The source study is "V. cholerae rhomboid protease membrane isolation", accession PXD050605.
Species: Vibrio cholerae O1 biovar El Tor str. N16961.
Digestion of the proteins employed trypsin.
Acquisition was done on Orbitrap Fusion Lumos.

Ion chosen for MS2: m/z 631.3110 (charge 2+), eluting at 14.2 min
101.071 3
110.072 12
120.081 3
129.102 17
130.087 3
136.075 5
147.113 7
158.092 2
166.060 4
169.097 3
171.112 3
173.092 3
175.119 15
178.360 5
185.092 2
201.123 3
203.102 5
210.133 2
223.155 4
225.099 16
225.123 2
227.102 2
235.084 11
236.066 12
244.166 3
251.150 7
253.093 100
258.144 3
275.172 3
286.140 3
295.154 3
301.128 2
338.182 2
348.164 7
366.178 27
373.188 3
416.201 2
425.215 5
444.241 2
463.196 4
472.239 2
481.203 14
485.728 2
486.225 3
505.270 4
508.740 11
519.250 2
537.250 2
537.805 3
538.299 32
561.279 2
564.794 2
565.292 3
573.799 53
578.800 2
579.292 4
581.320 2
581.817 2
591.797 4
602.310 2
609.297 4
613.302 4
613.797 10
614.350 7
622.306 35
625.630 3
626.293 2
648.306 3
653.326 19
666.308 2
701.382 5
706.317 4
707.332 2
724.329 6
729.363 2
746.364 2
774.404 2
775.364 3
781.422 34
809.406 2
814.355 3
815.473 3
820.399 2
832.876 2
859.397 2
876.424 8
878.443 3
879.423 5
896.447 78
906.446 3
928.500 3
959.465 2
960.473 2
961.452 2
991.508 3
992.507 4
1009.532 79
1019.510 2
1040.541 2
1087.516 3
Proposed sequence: DHLDKDLSYR (prob. 99%)
Modified residues: none
Calculated monoisotopic mass: 1260.6099 Da
Mass error: -1.9 ppm
Cleavages seen: 9 of 9
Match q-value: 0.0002
Fragment annotation: immonium H (110.072) | immonium Y (136.075) | y1-NH3 (158.092) | y1 (175.119) | LS internal (201.123) | HL-CO internal (223.155) | a2 (225.099) | b2-H2O (235.084) | HL internal (251.150) | b2 (253.093) | y2 (338.182) | b3-H2O (348.164) | b3 (366.178) | y3 (425.215) | b4-H2O (463.196) | LDKD internal (472.239) | b4 (481.203) | y8++ (505.270) | y4 (538.299) | y9-H2O++ (564.794) | y9-H2O++ 13C (565.292) | y9++ (573.799) | b5 (609.297) | parent-H2O++ (622.306) | y5 (653.326) | b6-H2O (706.317) | b6 (724.329) | y6 (781.422) | y7-H2O (878.443) | y7-NH3 (879.423) | y7 (896.447) | y8-NH3 (992.507) | y8 (1009.532)